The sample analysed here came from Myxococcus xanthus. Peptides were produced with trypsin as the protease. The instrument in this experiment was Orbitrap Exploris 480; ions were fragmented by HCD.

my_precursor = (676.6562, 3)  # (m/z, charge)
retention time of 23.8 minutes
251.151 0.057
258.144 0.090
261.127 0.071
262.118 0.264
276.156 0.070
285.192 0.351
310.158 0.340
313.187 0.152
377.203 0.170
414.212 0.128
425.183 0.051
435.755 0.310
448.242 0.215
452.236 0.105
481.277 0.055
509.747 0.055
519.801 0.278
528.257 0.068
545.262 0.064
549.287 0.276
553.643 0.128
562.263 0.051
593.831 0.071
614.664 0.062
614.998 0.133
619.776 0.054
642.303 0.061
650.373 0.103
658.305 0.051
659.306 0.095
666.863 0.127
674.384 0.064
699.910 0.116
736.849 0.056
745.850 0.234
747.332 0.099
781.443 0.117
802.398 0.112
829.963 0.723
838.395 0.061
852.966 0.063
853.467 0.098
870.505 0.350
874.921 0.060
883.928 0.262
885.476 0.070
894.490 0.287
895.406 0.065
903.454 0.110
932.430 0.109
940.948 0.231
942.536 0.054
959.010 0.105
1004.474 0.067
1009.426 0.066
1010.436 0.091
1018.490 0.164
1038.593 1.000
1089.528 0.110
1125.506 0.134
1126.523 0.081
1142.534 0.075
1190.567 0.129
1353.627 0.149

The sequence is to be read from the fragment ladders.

Precursor: m/z 676.6562; charge: 3+; neutral mass: 2026.947 Da.

y-ion series, C-terminus onward, starting at 19.018 (water plus a proton):
y2 276.156: +257.138 = a gap that fits E + K, or R + T (order open)
y3 377.203: +101.047 = T
y4 448.242: +71.039 = A
y5 549.287: +101.045 = T
y6 903.454: +354.167 = K(+226.08)
y7 1018.490: +115.036 = D
y8 1089.528: +71.038 = A
y9 1190.567: +101.039 = T
y10 1353.627: +163.060 = Y
The whole peptide (MH+) lies 674.33 above the last y ion, matching a gap, not read here

b ladder from the N-terminus, baseline proton = 1.007:
b2 262.118: +261.111 = a gap that fits F + N (order open)
b3 425.183: +163.065 = Y
b(n) 838.395: +413.212 = a gap, not read here
b(n) 1125.506: +287.111 = a gap that fits T + W (order open)

The complement of y 1353.627 lies 250.15 from b 425.183: a gap that fits H + L/I (order open)

Combined: <gap 261.111>Y<gap 250.15>YTADK(+226.08)TAT<gap 257.138>. These steps give only the mass of each gap.

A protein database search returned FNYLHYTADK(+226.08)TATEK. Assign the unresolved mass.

FN weighs 261.111, for the gap of 261.111.
LH weighs 250.143, for the gap of 250.15.
EK weighs 257.138, for the gap of 257.138.
The whole peptide comes to 2026.946 Da, against 2026.947 measured.

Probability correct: 90%
Ion assignments:
276.156: y(2)+ +EK
377.203: y(3)+ +T
448.242: y(4)+ +A
549.287: y(5)+ +T
903.454: y(6)+ +K(+226.08)
452.236: y(6)++
1018.490: y(7)+ +D
509.747: y(7)++
1089.528: y(8)+ +A
545.262: y(8)++
1190.567: y(9)+ +T
1353.627: y(10)+ +Y
745.850: y(11)++ +H
802.398: y(12)++ +L
883.928: y(13)++ +Y
940.948: y(14)++ +N
262.118: b(2)+ +FN
425.183: b(3)+ +Y
838.395: b(6)+ +LHY
1125.506: b(9)+ +TAD
258.144: y(2)-H2O+
736.849: y(11)-H2O++
874.921: y(13)-H2O++
658.305: b(5)-NH3+
932.430: b(14)-H2O++
414.212: YLH internal
528.257: NYLH internal